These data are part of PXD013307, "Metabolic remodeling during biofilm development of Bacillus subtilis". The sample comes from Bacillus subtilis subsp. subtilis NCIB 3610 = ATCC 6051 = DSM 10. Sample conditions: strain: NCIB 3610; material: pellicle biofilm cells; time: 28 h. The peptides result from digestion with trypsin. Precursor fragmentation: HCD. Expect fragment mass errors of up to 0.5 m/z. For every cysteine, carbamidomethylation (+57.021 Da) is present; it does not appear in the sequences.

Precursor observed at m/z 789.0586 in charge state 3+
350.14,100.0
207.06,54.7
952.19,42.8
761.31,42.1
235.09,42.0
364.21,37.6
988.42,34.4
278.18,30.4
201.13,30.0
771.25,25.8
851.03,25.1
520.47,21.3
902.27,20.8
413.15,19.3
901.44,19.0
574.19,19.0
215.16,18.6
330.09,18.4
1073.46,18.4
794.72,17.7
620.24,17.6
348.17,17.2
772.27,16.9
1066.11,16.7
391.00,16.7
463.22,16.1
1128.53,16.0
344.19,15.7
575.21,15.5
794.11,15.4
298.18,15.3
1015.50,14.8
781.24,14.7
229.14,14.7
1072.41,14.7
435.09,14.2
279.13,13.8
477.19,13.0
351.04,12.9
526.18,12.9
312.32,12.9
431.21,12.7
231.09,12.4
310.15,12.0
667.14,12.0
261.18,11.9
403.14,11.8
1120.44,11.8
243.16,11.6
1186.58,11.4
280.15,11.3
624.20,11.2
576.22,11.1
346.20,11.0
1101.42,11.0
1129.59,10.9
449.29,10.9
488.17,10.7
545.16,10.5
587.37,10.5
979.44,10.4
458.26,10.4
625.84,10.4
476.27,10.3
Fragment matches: 364.21: y3 +CGK; 520.47: y5 +GV; 781.24: y7 +NF; 979.44: y8 +K(+70.04); 620.24: y10^2 +PY; 794.72: y13^2 +SFN; 851.03: y14^2 +L; 901.44: y15^2 +T; 1066.11: y18^2 +DIT; 235.09: b2 +YA; 350.14: b3 +D; 346.20: y3-18; 207.06: a2; 463.22: y4 or b4; 952.19: y16^2 or b16^2; 351.04: b3+i
Leading candidate: YADITTLSFNPYK(+70.04)NFGVCGK - 40%